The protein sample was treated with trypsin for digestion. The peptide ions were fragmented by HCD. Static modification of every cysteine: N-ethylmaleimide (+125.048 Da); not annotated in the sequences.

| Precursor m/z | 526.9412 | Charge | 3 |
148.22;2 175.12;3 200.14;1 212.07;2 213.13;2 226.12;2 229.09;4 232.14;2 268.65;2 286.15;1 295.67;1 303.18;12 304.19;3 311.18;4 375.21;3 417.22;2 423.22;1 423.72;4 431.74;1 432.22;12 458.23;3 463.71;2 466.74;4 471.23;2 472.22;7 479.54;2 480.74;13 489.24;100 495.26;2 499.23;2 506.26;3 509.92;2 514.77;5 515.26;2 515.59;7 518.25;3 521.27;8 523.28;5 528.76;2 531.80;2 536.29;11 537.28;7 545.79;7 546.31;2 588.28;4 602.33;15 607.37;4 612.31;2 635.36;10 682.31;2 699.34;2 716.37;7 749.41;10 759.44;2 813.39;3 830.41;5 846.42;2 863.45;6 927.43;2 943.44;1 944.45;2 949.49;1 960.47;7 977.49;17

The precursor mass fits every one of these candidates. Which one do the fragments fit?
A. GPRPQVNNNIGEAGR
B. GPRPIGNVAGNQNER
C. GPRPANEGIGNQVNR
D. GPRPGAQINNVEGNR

GPRPQVNNNIGEAGR, candidate A. Count the b and y ions that match: 18 for A, 2 for B, 3 for C and 4 for D.

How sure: 99%
Annotation: 175.12 y1; 226.12 int PQ; 229.09 int NN; 232.14 y2; 268.65 b5++; 286.15 y3-NH3; 303.18 y3; 311.18 b3; 375.21 b7++; 423.22 b8-H2O++; 423.72 b8-NH3++; 432.22 y4; 471.23 y5-H2O; 480.74 b9-NH3++; 489.24 y5; 521.27 parent-NH3+++; 536.29 b5; 537.28 b10-NH3++; 545.79 b10++; 602.33 y6; 607.37 a6; 635.36 b6; 699.34 y7-NH3; 716.37 y7; 749.41 b7; 813.39 y8-NH3; 830.41 y8; 846.42 b8-NH3; 863.45 b8; 927.43 y9-NH3; 944.45 y9; 949.49 a9; 960.47 b9-NH3; 977.49 b9